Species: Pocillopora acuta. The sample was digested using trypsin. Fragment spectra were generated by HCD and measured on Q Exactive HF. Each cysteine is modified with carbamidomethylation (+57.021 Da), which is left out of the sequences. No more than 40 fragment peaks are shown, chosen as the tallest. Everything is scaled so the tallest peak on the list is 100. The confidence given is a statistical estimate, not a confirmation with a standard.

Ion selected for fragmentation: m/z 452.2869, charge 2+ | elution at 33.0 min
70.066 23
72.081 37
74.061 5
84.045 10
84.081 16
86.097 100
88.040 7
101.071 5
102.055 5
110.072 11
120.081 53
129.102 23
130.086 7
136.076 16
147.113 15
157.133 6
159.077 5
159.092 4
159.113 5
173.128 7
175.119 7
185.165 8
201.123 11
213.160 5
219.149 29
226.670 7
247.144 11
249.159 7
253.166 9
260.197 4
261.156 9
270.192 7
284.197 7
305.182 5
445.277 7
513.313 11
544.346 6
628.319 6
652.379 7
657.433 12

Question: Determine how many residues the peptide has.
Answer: Peptide length = 8 residues.

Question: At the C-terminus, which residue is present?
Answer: K (lysine).

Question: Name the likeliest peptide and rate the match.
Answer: FVLVAINK (99%)

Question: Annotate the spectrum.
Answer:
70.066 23 n/a
72.081 37 V immonium
74.061 5 n/a
84.045 10 n/a
84.081 16 K-NH3 immonium
86.097 100 L/I immonium
88.040 7 n/a
101.071 5 n/a
102.055 5 n/a
110.072 11 n/a
120.081 53 F immonium
129.102 23 y1-H2O
130.086 7 y1-NH3
136.076 16 n/a
147.113 15 y1
157.133 6 n/a
159.077 5 n/a
159.092 4 n/a
159.113 5 n/a
173.128 7 n/a
175.119 7 n/a
185.165 8 internal VL-CO
201.123 11 n/a
213.160 5 internal VL
219.149 29 a2
226.670 7 n/a
247.144 11 b2
249.159 7 n/a
253.166 9 n/a
260.197 4 n/a
261.156 9 y2
270.192 7 n/a
284.197 7 internal LVA
305.182 5 n/a
445.277 7 y4
513.313 11 n/a
544.346 6 y5
628.319 6 n/a
652.379 7 n/a
657.433 12 y6

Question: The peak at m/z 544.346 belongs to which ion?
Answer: Ion: y5. m/z: 544.346. Corresponds to the last 5 residues (VAINK), charge 1+.